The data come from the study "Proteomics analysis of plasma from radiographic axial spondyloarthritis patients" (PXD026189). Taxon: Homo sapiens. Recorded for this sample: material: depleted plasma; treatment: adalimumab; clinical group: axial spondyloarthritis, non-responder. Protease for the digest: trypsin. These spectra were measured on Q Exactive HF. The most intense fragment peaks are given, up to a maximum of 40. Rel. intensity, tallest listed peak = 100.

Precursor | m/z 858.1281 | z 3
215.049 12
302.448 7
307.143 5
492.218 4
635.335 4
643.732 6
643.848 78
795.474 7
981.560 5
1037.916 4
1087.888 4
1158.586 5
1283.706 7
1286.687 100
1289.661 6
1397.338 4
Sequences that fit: no reliable match
Observed mass: 2571.362 Da